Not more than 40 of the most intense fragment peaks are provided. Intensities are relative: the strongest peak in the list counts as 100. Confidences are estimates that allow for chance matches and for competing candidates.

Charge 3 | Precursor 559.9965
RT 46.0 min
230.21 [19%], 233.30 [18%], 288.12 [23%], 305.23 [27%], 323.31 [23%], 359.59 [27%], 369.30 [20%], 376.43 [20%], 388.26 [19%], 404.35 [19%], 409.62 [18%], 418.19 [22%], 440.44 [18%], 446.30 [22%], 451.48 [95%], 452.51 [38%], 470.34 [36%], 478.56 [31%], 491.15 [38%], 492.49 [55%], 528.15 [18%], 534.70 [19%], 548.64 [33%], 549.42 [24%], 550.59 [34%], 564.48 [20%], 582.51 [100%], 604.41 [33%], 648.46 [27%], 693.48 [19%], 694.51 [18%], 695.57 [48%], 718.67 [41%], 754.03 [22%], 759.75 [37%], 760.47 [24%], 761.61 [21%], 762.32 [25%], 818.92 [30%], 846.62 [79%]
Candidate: (+304.21)-WINQHLMK(+304.21) [0.99]
PTMs: a TMTpro tag on the N-terminus and a TMTpro tag on K8
Formula: C65[13C]14H126N16[15N]4O17S
Theoretical neutral mass: 1676.9682 Da
Precursor mass error: -0.3 ppm
Intensity explained: 40%
Bond coverage: 6 of 7
Protein: Dystonin (Dst, Q91ZU6)
Taxon: Mus musculus
Precursor neutral mass: 1676.968 Da
Annotated peaks: 451.48 = y1, 452.51 = y1 iso1, 492.49 = b5++, 564.48 = y2-H2O, 582.51 = y2, 604.41 = b2, 695.57 = y3, 718.67 = b3, 846.62 = b4

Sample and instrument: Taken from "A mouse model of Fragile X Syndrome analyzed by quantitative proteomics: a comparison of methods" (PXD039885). Taxonomy: Mus musculus. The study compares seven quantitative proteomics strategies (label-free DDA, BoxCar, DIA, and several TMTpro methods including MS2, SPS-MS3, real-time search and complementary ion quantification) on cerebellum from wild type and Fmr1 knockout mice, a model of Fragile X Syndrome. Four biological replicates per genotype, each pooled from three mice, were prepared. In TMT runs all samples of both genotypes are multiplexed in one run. The sample: material: cerebellum; tmt mix: wild type and Fmr1 knockout. Proteins were digested with trypsin. The measurements used Orbitrap Eclipse as the mass spectrometer and HCD for fragmentation. Expect fragment mass errors of up to 0.5 m/z.